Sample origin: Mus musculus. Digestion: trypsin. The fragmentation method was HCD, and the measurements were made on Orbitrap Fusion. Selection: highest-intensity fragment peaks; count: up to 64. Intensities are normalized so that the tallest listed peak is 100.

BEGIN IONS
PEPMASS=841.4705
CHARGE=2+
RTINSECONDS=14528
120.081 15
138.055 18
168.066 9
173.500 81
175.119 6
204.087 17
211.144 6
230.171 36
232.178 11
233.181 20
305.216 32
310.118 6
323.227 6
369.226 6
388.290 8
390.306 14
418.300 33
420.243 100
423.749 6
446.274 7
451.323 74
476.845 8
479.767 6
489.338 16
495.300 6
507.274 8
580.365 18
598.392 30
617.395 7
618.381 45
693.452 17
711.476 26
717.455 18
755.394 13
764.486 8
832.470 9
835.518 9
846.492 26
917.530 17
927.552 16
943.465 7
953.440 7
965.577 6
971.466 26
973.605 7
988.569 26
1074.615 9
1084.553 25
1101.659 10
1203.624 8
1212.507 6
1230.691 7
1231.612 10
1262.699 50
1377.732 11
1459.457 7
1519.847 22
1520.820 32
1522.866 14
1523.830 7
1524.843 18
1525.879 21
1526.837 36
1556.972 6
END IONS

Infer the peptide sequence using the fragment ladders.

With a charge of 2+, the precursor at m/z 841.4705 amounts to 1680.926 Da as a neutral molecule.

The y series goes from the C-terminus, and its starting value is water plus a proton (19.018):
y1 451.323: +432.305 = K(+304.21)
y2 598.392: +147.069 = F
y3 711.476: +113.084 = L/I
y5 927.552: +216.076 = a gap that could be D + T, or E + S
y6 1074.615: +147.063 = F
y8 1262.699: +188.084 = a gap that could be S + T
Taking the last y ion from MH+ leaves 419.23 = tentatively D, after taking off the terminal +304.21

b-ion ladder, read starting at the N-terminus, from a single proton (1.007):
b1 420.243: +419.236 = tentatively D, after taking off the terminal +304.21
b2 507.274: +87.031 = S
b4 755.394: +248.120 = a gap that could be F + T
b6 971.466: +216.072 = a gap that could be D + T, or E + S
b7 1084.553: +113.087 = L/I
b8 1231.612: +147.059 = F
Remainder from the last b ion to MH+ minus water: 432.31 = K(+304.21)

b 507.274 plus y 1074.615 differs from the neutral mass plus two protons by 101.05 = T

Putting the steps together: [gap 419.236]STF[gap 216.072]LFK(tmtpro). This is not a full sequence. L = Leu or Ile.

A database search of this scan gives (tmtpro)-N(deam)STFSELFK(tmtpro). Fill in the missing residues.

419.236 Da is (tmtpro)-N(deam), whose residues add up to 419.234.
216.072 Da is SE, whose residues add up to 216.075.
The whole peptide comes to 1680.922 Da, against 1680.926 measured.

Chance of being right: 99%
Peak labels:
420.243,b1
451.323,y1
1262.699,y8
305.216,cleaved tag
598.392,y2
711.476,y3
971.466,b6
1084.553,b7
927.552,y5
120.081,F immonium
755.394,b4
1231.612,b8
1074.615,y6
832.470,prec-18(2+)
1203.624,a8
507.274,b2